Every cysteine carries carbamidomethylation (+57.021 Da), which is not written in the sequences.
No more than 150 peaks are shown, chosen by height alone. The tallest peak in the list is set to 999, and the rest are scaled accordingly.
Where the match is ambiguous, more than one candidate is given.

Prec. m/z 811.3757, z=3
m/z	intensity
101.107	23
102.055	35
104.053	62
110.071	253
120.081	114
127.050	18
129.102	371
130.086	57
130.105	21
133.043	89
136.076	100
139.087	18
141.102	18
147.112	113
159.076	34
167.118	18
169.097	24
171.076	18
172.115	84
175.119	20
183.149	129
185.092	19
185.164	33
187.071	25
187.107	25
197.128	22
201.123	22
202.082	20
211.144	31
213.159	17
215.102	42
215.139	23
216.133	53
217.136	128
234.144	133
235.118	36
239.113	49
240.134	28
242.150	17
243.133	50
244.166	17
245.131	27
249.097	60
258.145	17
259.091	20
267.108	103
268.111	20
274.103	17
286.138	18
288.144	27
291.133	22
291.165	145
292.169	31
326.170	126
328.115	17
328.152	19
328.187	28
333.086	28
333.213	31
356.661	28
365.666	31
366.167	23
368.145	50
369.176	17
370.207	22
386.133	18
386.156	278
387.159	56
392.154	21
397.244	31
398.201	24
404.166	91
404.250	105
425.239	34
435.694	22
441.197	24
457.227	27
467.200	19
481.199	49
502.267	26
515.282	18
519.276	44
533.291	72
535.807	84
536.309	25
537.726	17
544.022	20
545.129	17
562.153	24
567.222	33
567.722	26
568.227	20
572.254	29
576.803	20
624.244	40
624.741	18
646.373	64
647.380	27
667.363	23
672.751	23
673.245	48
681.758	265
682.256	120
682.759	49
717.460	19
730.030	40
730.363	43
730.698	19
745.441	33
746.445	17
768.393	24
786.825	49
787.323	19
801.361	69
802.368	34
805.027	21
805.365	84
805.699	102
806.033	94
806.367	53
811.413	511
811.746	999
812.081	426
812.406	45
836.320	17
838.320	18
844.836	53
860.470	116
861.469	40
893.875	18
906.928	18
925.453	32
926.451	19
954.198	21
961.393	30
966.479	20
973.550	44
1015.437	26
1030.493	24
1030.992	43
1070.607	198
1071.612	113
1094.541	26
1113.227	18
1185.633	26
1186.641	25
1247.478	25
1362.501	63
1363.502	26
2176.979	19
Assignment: HEHPATGACGDNDPIDVIEIGSK - almost certain
Mods: only the fixed ones | Monoisotopic mass: 2431.1074 Da | Error: -0.9 ppm | Cleavages seen: 18 of 22 | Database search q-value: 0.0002 | Precursor neutral mass: 2431.105 Da
Ion assignments: immonium K 101.107, immonium E 102.055, immonium H 110.071, y1-H2O 129.102, y1-NH3 130.086, y1-H2O isotope 130.105, immonium C(cam) 133.043, internal PA-CO 141.102, y1 147.112, internal TG 159.076, internal PA 169.097, internal PI-CO 183.149, internal VI-CO 185.164, internal DV-CO 187.107, internal PI 211.144, internal VI 213.159, internal DV 215.102, internal IE-CO 215.139, y2-H2O 216.133, y2 234.144, internal HP 235.118, a2 239.113, internal IE 243.133, b2-H2O 249.097, y5-H2O^2+ 258.145, b2 267.108, b2 isotope 268.111, y3 291.165, y3 isotope 292.169, internal DPI 326.170, b6-H2O^2+ 328.152, internal IDV 328.187, internal CGD 333.086, b7-H2O^2+ 356.661, b7^2+ 365.666, b7^2+ isotope 366.167, b3-H2O 386.156, b3-H2O isotope 387.159, internal PATGA 398.201, b3 404.166, y4 404.250, internal PIDV 425.239, internal DPID 441.197, internal DVIE 457.227, b9^2+ 481.199, y5-H2O 515.282, y5 533.291, y10^2+ 535.807, y10^2+ isotope 536.309, b11^2+ 567.222, b11^2+ isotope 567.722, b11^2+ 2nd isotope 568.227, b5 572.254, b12^2+ 624.244, b12^2+ isotope 624.741, y6 646.373, y6 isotope 647.380, internal PIDVIE 667.363, b13-H2O^2+ 672.751, b13-NH3^2+ 673.245, b13^2+ 681.758, b13^2+ isotope 682.256, b13^2+ 2nd isotope 682.759, y7 745.441, y7 isotope 746.445, b15^2+ 786.825, b15^2+ isotope 787.323, b8 801.361, b8 isotope 802.368, precursor-H2O^3+ 805.365, precursor-H2O^3+ isotope 805.699, precursor-H2O^3+ 2nd isotope 806.033, precursor-H2O^3+ 3rd isotope 806.367, y8 860.470, y8 isotope 861.469, b17^2+ 893.875, b9 961.393, y9 973.550, y10 1070.607, y10 isotope 1071.612, y11 1185.633, y11 isotope 1186.641, b12 1247.478, b13 1362.501, b13 isotope 1363.502

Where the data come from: The sample material stems from Brugia malayi. The enzyme used for digestion was trypsin. Instrument: Q Exactive.